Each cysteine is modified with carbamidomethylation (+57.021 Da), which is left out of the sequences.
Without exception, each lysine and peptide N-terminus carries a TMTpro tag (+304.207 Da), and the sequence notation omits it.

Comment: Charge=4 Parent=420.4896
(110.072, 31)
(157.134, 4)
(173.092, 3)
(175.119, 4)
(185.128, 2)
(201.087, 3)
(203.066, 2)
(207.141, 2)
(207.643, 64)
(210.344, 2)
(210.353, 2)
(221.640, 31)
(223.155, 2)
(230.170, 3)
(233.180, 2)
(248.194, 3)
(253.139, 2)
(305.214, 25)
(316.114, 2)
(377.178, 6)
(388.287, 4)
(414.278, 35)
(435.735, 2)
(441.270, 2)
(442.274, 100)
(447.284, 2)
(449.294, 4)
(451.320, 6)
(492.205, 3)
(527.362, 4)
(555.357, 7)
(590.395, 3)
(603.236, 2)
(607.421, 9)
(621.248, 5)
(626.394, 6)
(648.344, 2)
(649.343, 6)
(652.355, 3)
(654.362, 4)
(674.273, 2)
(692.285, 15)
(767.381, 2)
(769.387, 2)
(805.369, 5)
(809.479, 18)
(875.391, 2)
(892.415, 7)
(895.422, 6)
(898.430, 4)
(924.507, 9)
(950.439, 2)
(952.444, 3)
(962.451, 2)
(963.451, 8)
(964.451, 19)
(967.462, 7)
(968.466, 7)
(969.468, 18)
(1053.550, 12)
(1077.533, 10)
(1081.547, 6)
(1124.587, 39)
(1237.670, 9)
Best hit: HIAEDSDRK
Certainty: confident
PTMs: only the fixed ones | Chemical formula: C59[13C]14H121N17[15N]4O23 | Calculated mass: 1677.9295 Da | Precursor mass error: -0.1 ppm | Matched intensity: 59% | Backbone bonds with an ion: 7 of 8 | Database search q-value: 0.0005 | Protein's organism: Homo sapiens
Assignments: 110.072 imm(H); 157.134 internal IA-CO; 173.092 internal AE-CO; 185.128 internal IA; 201.087 internal AE; 203.066 internal DS; 221.640 b_1++; 305.214 tag ion; 316.114 internal AED; 414.278 a_1; 435.735 b_5++; 442.274 b_1; 451.320 y_1; 527.362 a_2; 555.357 b_2; 590.395 y_2-NH3; 607.421 y_2; 626.394 b_3; 809.479 y_4; 924.507 y_5; 1053.550 y_6; 1124.587 y_7; 1237.670 y_8

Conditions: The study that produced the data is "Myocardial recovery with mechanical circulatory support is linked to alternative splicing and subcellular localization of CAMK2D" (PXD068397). The sample under study is from Homo sapiens. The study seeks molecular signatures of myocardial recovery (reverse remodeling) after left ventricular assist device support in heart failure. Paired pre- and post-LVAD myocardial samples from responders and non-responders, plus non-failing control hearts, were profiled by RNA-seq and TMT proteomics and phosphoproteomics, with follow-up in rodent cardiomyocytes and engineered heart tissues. Digestion of the proteins employed trypsin. The experiment used Q Exactive HF-X as its mass spectrometer. Fragment m/z values are singly charged equivalents where a charge could be assigned, and as recorded otherwise.